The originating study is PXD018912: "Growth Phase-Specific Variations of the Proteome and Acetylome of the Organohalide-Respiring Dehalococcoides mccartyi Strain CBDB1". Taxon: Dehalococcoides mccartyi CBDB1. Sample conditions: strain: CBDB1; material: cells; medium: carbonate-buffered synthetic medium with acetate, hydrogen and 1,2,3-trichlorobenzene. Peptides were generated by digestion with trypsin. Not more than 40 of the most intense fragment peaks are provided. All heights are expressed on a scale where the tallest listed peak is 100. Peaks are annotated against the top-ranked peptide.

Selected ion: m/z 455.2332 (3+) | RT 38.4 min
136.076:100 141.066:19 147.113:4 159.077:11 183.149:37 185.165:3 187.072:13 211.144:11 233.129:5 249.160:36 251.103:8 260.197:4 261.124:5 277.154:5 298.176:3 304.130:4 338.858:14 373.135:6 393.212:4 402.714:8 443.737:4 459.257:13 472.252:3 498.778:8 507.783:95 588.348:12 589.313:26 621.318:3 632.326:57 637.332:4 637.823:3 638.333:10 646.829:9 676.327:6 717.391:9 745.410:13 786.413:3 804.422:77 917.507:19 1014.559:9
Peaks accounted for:
136.08  immonium Y
147.11  y1
159.08  a2
183.15  int(PI-CO)
187.07  b2
211.14  int(PI)
233.13  int(YP-CO)
261.12  int(YP)
298.18  int(PIS)
338.86  y9+++
393.21  y10+++
402.71  y7++
459.26  y8++
498.78  y9-H2O++
507.78  y9++
588.35  y5
589.31  y10++
637.82  y11-H2O++
646.83  y11++
717.39  y6
786.41  y7-H2O
804.42  y7
917.51  y8
1014.56  y9
Proposed peptides:
  ADYPISEGIRDK 99%
Calculated mass: 1362.6779 Da | Precursor error: -0.1 ppm | Cleavages seen: 8 of 11 | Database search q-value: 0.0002 | Residues the ladder does not order: G8-D11